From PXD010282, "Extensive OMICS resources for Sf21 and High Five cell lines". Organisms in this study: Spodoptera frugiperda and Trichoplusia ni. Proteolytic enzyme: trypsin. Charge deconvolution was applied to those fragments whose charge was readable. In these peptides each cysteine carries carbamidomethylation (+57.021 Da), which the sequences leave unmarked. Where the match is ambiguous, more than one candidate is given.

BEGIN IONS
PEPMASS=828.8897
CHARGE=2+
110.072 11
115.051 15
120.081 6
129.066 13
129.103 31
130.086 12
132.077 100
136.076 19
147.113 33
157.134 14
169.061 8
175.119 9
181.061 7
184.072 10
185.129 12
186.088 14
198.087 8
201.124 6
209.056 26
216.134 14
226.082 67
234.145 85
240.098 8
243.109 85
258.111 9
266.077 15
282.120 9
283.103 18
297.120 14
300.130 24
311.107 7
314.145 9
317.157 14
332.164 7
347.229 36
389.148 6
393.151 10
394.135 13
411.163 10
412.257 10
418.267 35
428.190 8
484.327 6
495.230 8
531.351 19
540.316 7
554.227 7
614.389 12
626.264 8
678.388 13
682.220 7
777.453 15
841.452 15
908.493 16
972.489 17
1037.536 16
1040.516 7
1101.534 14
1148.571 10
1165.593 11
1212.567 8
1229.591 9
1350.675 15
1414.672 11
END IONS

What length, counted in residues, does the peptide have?
14 amino acid residues.

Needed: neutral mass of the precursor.
(m/z − 1.00728) × 2 = 1655.765 Da.

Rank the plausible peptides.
{"NQGQQEMYM[+15.9949]LAISK": "near certain, 99%"}

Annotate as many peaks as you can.
129.103 y1-H2O | 130.086 y1-NH3 | 136.076 Y immonium | 147.113 y1 | 157.134 int LA-CO | 185.129 int LA | 186.088 int QG | 201.124 int IS | 216.134 y2-H2O | 226.082 b2-NH3 | 234.145 y2 | 240.098 int QE-H2O | 243.109 b2 | 258.111 int QE | 282.120 b3-H2O | 283.103 b3-NH3 | 300.130 b3 | 311.107 int YM[+15.9949] | 314.145 int QGQ | 332.164 int M[+15.9949]LA | 347.229 y3 | 389.148 int QEM | 411.163 b4-NH3 | 418.267 y4 | 428.190 b4 | 495.230 int YM[+15.9949]LA | 531.351 y5 | 614.389 y6-CH4SO | 678.388 y6 | 777.453 y7-CH4SO | 841.452 y7 | 908.493 y8-CH4SO | 972.489 y8 | 1037.536 y9-CH4SO | 1101.534 y9 | 1165.593 y10-CH4SO | 1212.567 y10-NH3 | 1229.591 y10 | 1350.675 y12-CH4SO | 1414.672 y12

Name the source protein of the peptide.
Actin-related protein 2/3 complex subunit 3 (LOC118274446, D2Y5V5, Spodoptera frugiperda), residues 89 to 102 (other genes whose proteins hold it: 1).

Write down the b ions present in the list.
b2, b3 and b4.

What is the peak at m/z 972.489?
The ion y8 accounts for m/z 972.489: the last 8 residues (MYMLAISK), charge 1+.

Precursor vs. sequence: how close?
Compared with the calculated m/z (828.8896), the error amounts to +0.1 ppm.